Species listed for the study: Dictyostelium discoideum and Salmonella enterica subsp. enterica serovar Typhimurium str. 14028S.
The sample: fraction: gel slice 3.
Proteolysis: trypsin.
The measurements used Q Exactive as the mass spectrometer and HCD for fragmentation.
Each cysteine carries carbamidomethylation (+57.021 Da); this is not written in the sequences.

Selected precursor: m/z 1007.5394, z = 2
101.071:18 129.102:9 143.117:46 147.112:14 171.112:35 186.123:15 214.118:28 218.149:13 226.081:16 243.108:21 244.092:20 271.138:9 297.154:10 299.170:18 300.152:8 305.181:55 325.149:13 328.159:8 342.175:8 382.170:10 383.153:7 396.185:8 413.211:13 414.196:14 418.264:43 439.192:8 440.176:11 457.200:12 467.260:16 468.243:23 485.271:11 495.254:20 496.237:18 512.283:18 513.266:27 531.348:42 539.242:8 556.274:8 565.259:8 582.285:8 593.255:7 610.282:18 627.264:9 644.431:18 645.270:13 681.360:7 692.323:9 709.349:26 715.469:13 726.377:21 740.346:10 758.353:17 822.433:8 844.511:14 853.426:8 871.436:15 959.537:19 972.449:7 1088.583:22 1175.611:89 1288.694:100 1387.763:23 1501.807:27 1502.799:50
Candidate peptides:
  GIQ(deam)NVNVLSEDEALLLSAK 55%
  GIQN(deam)VNVLSEDEALLLSAK 40%
The peaks do not settle the modification site.
From protein: Major vault protein beta (mvpB, P54659)
Position in protein: 328-346
Neutral mass: 2013.064 Da
Matched peaks (first sequence):
ion	m/z
y1	147.112
y2	218.149
y3	305.181
y4	418.264
y5	531.348
y6	644.431
y7	715.469
y8	844.511
y9	959.537
y10	1088.583
y11	1175.611
y12	1288.694
y13	1387.763
y14	1501.807
b2	171.112
b3	300.152
b4	414.196
b5	513.266
b7	726.377
y1-H2O	129.102
b4-H2O	396.185
b5-H2O	495.254
b5-NH3	496.237
b6-NH3	610.282
b7-NH3	709.349
b8-NH3	822.433
a2	143.117
a5	485.271
internal NV-CO	186.123
internal NV	214.118
internal Q(deam)N	244.092
internal NVN	328.159
internal Q(deam)NVN	457.200